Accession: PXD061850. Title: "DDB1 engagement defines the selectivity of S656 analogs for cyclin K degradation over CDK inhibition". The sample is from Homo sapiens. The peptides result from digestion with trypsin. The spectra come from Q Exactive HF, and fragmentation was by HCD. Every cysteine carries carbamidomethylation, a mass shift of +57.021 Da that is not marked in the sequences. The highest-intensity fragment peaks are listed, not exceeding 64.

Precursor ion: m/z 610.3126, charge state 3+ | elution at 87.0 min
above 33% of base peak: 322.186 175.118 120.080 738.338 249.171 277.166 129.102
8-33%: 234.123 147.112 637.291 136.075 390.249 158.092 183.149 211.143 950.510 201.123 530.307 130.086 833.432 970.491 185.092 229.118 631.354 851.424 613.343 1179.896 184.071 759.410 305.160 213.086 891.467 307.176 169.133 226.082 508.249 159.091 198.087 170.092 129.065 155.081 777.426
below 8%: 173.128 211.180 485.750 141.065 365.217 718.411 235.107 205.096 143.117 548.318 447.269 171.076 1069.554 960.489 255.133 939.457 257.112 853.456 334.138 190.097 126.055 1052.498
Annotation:
mz,ion
175.118,y1+ +R
322.186,y2+ +F
508.249,y4+ +AD
637.291,y5+ +E
738.338,y6+ +T
851.424,y7+ +L
1052.498,y9+ +NS
277.166,b2+ +[Delta:H(2)C(2)]-LH
390.249,b3+ +L
447.269,b4+ +G
548.318,b5+ +T
777.426,b7+ +TQ
891.467,b8+ +N
158.092,y1-NH3+
305.160,y2-NH3+
530.307,b5-H2O+
631.354,b6-H2O+
759.410,b7-H2O+
960.489,b9-H2O+
249.171,a2+
173.128,internal SL-CO
201.123,internal SL
334.138,internal ADF
120.080,immonium F
Putative peptide: [Delta:H(2)C(2)]-LHLGTTQNSLTEADFR
Reliability: 90%
Modifications: an acetaldehyde adduct on the N-terminus | Calculated monoisotopic mass: 1827.9115 Da | Precursor mass error: +2.4 ppm | Bonds covered: 12 of 15 | Protein: Vacuolar protein sorting-associated protein 4B (VPS4B, O75351) | Organism: Homo sapiens